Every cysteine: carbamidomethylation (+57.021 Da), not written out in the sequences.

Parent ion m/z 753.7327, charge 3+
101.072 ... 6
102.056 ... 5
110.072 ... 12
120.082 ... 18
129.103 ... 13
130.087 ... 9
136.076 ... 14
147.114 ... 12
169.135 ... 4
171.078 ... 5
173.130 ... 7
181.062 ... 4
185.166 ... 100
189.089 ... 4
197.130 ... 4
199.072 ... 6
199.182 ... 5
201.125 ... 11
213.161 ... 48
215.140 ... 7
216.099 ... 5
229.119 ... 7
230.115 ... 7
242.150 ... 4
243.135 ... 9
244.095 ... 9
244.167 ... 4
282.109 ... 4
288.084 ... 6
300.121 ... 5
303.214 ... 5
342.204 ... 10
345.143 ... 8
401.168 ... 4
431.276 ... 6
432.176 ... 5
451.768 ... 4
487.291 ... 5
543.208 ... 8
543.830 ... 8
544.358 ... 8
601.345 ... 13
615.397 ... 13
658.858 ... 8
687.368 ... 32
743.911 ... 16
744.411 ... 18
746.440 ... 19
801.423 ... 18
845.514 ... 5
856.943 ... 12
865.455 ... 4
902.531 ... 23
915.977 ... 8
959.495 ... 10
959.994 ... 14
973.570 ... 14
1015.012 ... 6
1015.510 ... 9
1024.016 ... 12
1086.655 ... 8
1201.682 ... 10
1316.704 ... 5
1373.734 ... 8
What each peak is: y1 = 147.114; y2 = 303.214; y3 = 431.276; y4 = 544.358; y5 = 615.397; y6 = 746.440; y7 = 845.514; y8 = 902.531; y8^2 = 451.768; y9 = 973.570; y9^2 = 487.291; y10 = 1086.655; y10^2 = 543.830; y11 = 1201.682; y11^2 = 601.345; y12 = 1316.704; y12^2 = 658.858; y13 = 1373.734; y13^2 = 687.368; y14^2 = 743.911; y15^2 = 801.423; y16^2 = 865.455; y17^2 = 915.977; y18^2 = 959.495; y19^2 = 1024.016; b2 = 213.161; b3 = 342.204; y1-18 = 129.103; y1-17 = 130.087; y16-17^2 = 856.943; y19-18^2 = 1015.012; y19-17^2 = 1015.510; a2 = 185.166; int ST-18 = 171.078; int ST = 189.089; int DL-28 = 201.125; int IE-28 = 215.140; int QD-28 = 216.099; int DL = 229.119; int TQ = 230.115; int LQ = 242.150; int IE = 243.135; int QD = 244.095; int GN(deam)D = 288.084; int TQD = 345.143; int DLGN(deam) = 401.168; int STQD = 432.176; imm. Q = 101.072; imm. E = 102.056; y14^2 13C = 744.411; y18^2 13C = 959.994
Ranked matches:
* VIESTQDLGN(deam)DLAGVMALQRK, near certain, 99%
Modifications: deamidation on N10
Chemical formula: C95H163N27O34S
Theoretical neutral mass: 2258.1576 Da
Error: +8.2 ppm
Matched intensity: 86%
Organism: Homo sapiens
Order not fixed by the main ion series: V1-I2

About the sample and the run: Origin (species): Homo sapiens. Proteins were subjected to digestion with trypsin. For these spectra the fragmentation method was HCD.